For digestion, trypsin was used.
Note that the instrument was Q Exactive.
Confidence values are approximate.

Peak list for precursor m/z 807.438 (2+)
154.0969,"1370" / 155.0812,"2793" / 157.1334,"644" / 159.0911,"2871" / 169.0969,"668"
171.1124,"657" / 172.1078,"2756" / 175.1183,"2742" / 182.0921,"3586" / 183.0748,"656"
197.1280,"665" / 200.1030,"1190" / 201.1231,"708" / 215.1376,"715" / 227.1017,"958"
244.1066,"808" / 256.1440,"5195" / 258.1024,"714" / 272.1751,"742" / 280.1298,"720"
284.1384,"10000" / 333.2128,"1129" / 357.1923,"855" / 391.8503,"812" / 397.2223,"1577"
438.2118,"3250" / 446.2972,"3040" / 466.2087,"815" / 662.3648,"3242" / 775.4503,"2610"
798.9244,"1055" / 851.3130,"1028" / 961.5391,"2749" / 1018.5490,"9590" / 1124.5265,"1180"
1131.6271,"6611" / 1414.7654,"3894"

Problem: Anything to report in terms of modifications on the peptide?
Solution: No modification to report.

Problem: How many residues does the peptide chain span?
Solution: Number of residues: 14.

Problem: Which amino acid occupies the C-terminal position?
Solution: Lysine, K.

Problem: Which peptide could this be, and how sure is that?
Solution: QAPWLGWITDLSVK, 99%

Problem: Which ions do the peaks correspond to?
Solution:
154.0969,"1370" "n/a" / 155.0812,"2793" "n/a" / 157.1334,"644" "n/a" / 159.0911,"2871" "Imm-W" / 169.0969,"668" "internal AP"
171.1124,"657" "internal LG" / 172.1078,"2756" "a2" / 175.1183,"2742" "n/a" / 182.0921,"3586" "b2-H2O" / 183.0748,"656" "b2-NH3"
197.1280,"665" "internal IT-H2O" / 200.1030,"1190" "b2" / 201.1231,"708" "internal LS" / 215.1376,"715" "internal IT" / 227.1017,"958" "n/a"
244.1066,"808" "internal GW" / 256.1440,"5195" "internal PW-CO" / 258.1024,"714" "n/a" / 272.1751,"742" "n/a" / 280.1298,"720" "b3-NH3"
284.1384,"10000" "internal PW" / 333.2128,"1129" "y3" / 357.1923,"855" "internal WLG" / 391.8503,"812" "n/a" / 397.2223,"1577" "internal PWL"
438.2118,"3250" "n/a" / 446.2972,"3040" "y4" / 466.2087,"815" "b4-NH3" / 662.3648,"3242" "y6" / 775.4503,"2610" "y7"
798.9244,"1055" "p-NH3^2+" / 851.3130,"1028" "n/a" / 961.5391,"2749" "y8" / 1018.5490,"9590" "y9" / 1124.5265,"1180" "n/a"
1131.6271,"6611" "y10" / 1414.7654,"3894" "y12"

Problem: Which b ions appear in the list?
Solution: b2.